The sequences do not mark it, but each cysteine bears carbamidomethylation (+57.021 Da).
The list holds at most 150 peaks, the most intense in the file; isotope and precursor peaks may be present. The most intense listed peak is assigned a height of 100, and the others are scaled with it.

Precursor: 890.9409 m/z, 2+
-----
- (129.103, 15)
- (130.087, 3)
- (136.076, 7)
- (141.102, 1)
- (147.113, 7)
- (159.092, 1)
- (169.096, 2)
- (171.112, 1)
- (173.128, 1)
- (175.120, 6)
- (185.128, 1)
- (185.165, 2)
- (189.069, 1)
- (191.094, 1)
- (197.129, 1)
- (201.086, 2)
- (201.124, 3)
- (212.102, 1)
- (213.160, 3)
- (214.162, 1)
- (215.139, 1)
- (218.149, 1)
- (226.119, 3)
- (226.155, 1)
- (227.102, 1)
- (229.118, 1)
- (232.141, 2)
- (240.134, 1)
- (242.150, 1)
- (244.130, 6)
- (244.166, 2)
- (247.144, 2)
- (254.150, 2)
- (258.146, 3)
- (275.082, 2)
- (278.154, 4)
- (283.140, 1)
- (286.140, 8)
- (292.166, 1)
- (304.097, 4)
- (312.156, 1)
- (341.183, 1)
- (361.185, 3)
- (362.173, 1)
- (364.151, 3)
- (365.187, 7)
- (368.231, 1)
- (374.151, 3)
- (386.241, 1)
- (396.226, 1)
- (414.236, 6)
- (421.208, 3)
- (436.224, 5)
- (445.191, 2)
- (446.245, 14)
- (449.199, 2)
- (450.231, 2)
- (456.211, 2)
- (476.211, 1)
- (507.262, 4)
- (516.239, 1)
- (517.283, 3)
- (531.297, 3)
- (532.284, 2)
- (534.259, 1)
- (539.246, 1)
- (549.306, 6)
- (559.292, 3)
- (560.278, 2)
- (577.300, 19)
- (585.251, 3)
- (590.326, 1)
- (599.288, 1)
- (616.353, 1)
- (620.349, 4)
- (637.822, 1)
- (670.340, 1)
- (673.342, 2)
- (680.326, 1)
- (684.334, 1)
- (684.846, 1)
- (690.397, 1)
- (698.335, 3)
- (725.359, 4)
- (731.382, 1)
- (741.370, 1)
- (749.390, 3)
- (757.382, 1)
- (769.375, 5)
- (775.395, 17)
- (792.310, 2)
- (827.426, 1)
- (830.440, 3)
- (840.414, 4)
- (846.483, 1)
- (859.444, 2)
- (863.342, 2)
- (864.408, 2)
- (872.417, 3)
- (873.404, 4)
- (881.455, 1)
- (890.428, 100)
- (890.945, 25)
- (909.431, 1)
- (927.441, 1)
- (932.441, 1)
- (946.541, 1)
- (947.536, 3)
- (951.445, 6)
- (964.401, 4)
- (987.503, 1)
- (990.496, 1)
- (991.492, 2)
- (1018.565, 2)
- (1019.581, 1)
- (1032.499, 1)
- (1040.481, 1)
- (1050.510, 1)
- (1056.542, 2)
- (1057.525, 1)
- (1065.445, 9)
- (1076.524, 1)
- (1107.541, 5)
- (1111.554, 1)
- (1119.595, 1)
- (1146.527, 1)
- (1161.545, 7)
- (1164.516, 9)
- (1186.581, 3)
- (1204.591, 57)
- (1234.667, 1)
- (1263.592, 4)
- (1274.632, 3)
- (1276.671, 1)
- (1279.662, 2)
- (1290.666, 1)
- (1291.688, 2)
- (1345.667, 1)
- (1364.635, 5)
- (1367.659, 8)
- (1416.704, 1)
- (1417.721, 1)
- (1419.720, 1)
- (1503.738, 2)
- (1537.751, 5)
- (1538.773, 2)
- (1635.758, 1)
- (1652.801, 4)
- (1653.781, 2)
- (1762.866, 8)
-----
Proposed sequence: KN[+0.9840]GLYPGVSDELAASMK
Confidence: 99%
Chemical formula: C77H125N19O27S
Share of listed intensity explained: 46%
Organism: Streptomyces rimosus
Precursor neutral mass: 1779.867 Da
Stretches of unproven order: G3-L4
What each peak is: 147.11: y1 +K | 278.15: y2 +M | 365.19: y3 +S | 436.22: y4 +A | 507.26: y5 +A | 620.35: y6 +L | 749.39: y7 +E | 864.41: y8 +D | 951.45: y9 +S | 1050.51: y10 +V | 1107.54: y11 +G | 1204.59: y12 +P | 1367.66: y13 +Y | 684.33: y13 2+ | 1537.75: y15 +GL | 769.38: y15 2+ | 1652.80: y16 +N[+0.9840] | 244.13: b2 +KN[+0.9840] | 414.24: b4 +GL | 577.30: b5 +Y | 731.38: b7 +PG | 830.44: b8 +V | 1032.50: b10 +SD | 1161.55: b11 +E | 1274.63: b12 +L | 637.82: b12 2+ | 1345.67: b13 +A | 673.34: b13 2+ | 1416.70: b14 +A | 1503.74: b15 +S | 129.10: y1-H2O | 130.09: y1-NH3 | 1186.58: y12-H2O | 1635.76: y16-NH3 | 226.12: b2-H2O | 227.10: b2-NH3 | 283.14: b3-H2O | 396.23: b4-H2O | 559.29: b5-H2O | 560.28: b5-NH3 | 450.23: b9-H2O 2+ | 386.24: a4 | 549.31: a5 | 890.95: p 2+ | 171.11: internal GL | 185.13: internal LA | 254.15: internal PGV | 286.14: internal N[+0.9840]GL | 341.18: internal PGVS | 445.19: internal SDEL | 456.21: internal PGVSD | 585.25: internal PGVSDE | 136.08: immonium Y

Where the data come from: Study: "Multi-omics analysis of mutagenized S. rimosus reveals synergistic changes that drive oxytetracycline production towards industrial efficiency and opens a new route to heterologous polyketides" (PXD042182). The sample was prepared from Streptomyces rimosus subsp. rimosus. Conditions of this sample: material: cells. The proteins had been digested by trypsin. The instrument used was Q Exactive HF. Charge deconvolution was applied to those fragments whose charge was readable.